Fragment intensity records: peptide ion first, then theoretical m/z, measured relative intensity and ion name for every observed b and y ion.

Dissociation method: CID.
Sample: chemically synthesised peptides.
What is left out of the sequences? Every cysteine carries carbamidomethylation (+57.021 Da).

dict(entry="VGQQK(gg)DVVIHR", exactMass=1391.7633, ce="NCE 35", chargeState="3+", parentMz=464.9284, ions={157.097: (50, "b2"), 175.119: (90, "y1"), 213.135: (90, "y3²⁺"), 262.669: (160, "y4²⁺"), 285.156: (110, "b3"), 312.178: (550, "y2"), 328.180: (10, "b5²⁺"), 369.716: (80, "y6²⁺"), 385.693: (200, "b6²⁺"), 413.214: (470, "b4"), 425.262: (1000, "y3"), 435.227: (200, "b7²⁺"), 484.762: (100, "b8²⁺"), 490.785: (140, "y7²⁺"), 524.330: (810, "y4"), 541.304: (70, "b9²⁺"), 554.815: (150, "y8²⁺"), 609.833: (170, "b10²⁺"), 618.844: (240, "y9²⁺"), 623.399: (170, "y5"), 647.355: (730, "y10²⁺"), 655.352: (70, "b5"), 738.426: (50, "y6"), 770.379: (170, "b6"), 869.448: (120, "b7"), 968.516: (30, "b8")})

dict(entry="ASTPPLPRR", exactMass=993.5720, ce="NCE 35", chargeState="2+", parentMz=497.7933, ions={175.119: (70, "y1"), 319.708: (70, "y5²⁺"), 368.235: (1000, "y6²⁺"), 410.737: (40, "b8²⁺"), 418.759: (150, "y7²⁺"), 428.273: (90, "y3"), 462.275: (50, "y8²⁺"), 541.357: (10, "y4"), 567.314: (10, "b6"), 638.410: (110, "y5"), 735.462: (90, "y6"), 820.468: (80, "b8")})

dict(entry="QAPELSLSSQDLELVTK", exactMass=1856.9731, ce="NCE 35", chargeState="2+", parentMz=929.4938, ions={347.229: (22, "y3"), 460.313: (78, "y4"), 473.266: (22, "y8²⁺"), 539.282: (22, "b5"), 589.356: (56, "y5"), 626.314: (44, "b6"), 702.440: (67, "y6"), 716.898: (22, "y13²⁺"), 739.398: (67, "b7"), 781.420: (33, "y14²⁺"), 817.467: (78, "y7"), 826.430: (56, "b8"), 829.946: (1000, "y15²⁺"), 865.465: (200, "y16²⁺"), 913.463: (56, "b9"), 945.525: (89, "y8"), 1032.557: (233, "y9"), 1041.521: (22, "b10"), 1119.589: (444, "y10"), 1156.548: (22, "b11"), 1232.673: (167, "y11"), 1269.632: (22, "b12"), 1319.705: (233, "y12"), 1398.675: (33, "b13"), 1432.789: (67, "y13"), 1511.759: (33, "b14"), 1610.827: (56, "b15"), 1658.885: (67, "y15"), 1711.875: (33, "b16")})

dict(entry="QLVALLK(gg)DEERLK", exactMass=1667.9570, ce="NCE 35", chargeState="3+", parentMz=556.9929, ions={242.150: (30, "b2"), 273.174: (10, "y4²⁺"), 337.695: (80, "y5²⁺"), 341.218: (30, "b3"), 395.209: (340, "y6²⁺"), 416.298: (50, "y3"), 516.278: (310, "y7²⁺"), 525.340: (10, "b5"), 545.341: (390, "y4"), 572.820: (690, "y8²⁺"), 627.340: (10, "b10²⁺"), 629.362: (480, "y9²⁺"), 664.880: (1000, "y10²⁺"), 674.383: (40, "y5"), 705.391: (40, "b11²⁺"), 714.414: (580, "y11²⁺"), 761.933: (70, "b12²⁺"), 770.956: (50, "y12²⁺"), 789.410: (30, "y6")})

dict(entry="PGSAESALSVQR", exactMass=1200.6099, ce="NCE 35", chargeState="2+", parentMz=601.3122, ions={175.119: (30, "y1"), 242.114: (120, "b3"), 303.178: (100, "y2"), 313.151: (110, "b4"), 402.246: (160, "y3"), 442.193: (340, "b5"), 445.241: (10, "y8²⁺"), 480.759: (20, "y9²⁺"), 489.278: (730, "y4"), 524.275: (20, "y10²⁺"), 529.225: (100, "b6"), 552.786: (20, "y11²⁺"), 673.399: (450, "y6"), 713.346: (230, "b8"), 760.431: (1000, "y7"), 800.378: (60, "b9"), 889.474: (440, "y8"), 899.447: (30, "b10"), 960.511: (170, "y9"), 1027.505: (50, "b11"), 1047.543: (170, "y10"), 1104.564: (150, "y11")})

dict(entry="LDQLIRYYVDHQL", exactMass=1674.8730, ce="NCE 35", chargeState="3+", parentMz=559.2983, ions={229.118: (160, "b2"), 256.627: (10, "y4²⁺"), 260.160: (20, "y2"), 306.161: (10, "y5²⁺"), 357.177: (90, "b3"), 370.227: (140, "b6²⁺"), 387.693: (30, "y6²⁺"), 397.219: (30, "y3"), 451.758: (70, "b7²⁺"), 469.224: (50, "y7²⁺"), 470.261: (110, "b4"), 512.246: (180, "y4"), 533.290: (280, "b8²⁺"), 547.275: (310, "y8²⁺"), 582.824: (80, "b9²⁺"), 583.345: (110, "b5"), 603.817: (210, "y9²⁺"), 611.315: (280, "y5"), 640.338: (40, "b10²⁺"), 660.359: (390, "y10²⁺"), 708.867: (60, "b11²⁺"), 724.388: (1000, "y11²⁺"), 739.446: (330, "b6"), 772.896: (440, "b12²⁺"), 774.378: (260, "y6"), 781.902: (430, "y12²⁺"), 902.509: (40, "b7"), 937.441: (80, "y7"), 1065.573: (20, "b8")})